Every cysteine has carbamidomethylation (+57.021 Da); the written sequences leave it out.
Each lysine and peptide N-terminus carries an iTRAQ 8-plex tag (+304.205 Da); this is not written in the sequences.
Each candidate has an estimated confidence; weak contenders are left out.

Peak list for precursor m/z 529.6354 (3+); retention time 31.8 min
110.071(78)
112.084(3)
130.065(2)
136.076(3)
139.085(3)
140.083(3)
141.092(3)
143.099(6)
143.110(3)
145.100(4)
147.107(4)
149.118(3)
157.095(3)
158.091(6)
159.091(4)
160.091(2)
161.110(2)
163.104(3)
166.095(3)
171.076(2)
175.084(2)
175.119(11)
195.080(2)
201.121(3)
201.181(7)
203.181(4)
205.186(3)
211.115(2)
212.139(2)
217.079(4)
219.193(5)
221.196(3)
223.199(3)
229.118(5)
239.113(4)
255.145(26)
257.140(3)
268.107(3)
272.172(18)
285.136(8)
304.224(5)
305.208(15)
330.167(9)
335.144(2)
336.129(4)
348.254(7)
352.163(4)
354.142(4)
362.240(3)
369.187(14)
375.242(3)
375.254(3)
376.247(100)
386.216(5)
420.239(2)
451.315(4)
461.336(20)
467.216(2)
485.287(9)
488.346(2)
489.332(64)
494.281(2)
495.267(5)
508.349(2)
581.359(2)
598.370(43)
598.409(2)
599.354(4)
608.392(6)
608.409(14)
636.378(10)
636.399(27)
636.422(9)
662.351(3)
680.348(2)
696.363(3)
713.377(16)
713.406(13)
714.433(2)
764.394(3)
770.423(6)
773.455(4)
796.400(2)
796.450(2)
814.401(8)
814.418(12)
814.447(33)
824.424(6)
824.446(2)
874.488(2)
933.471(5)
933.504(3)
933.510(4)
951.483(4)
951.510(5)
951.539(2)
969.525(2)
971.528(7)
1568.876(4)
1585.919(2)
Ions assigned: 175.119 (y1), 272.172 (y2), 386.216 (y3), 485.287 (y4), 598.370 (y5), 713.406 (y6), 814.447 (y7), 951.510 (y8), 376.247 (b1), 489.332 (b2), 636.399 (b3), 773.455 (b4), 495.267 (b6^2), 158.091 (y1-NH3), 255.145 (y2-NH3), 369.187 (y3-NH3), 696.363 (y6-NH3), 933.504 (y8-H2O), 971.528 (b6-H2O), 348.254 (a1), 461.336 (a2), 608.409 (a3), 229.118 (int(DL)), 239.113 (int(HT)), 257.140 (int(FH-CO)), 285.136 (int(FH)), 330.167 (int(TDL)), 336.129 (int(HTD-H2O)), 354.142 (int(HTD)), 110.071 (Imm-H)
Best hit: ALFHTDLVNPR
Est. probability: 0.99
Formula: C65[13C]7H115N20[15N]O19; Calculated mass: 1585.8883 Da; Explained intensity: 67%; Bonds covered: 10 of 10; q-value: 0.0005; Protein match: Nidogen 2 (NID2, A0ABI7WFQ2); Taxon: Felis catus; Precursor neutral mass: 1585.884 Da

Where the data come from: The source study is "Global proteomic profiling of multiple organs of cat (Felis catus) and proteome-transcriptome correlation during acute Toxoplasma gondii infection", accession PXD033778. The biological source of the sample is Felis catus. The proteins underwent trypsin digestion. MS/MS acquired on TripleTOF 5600.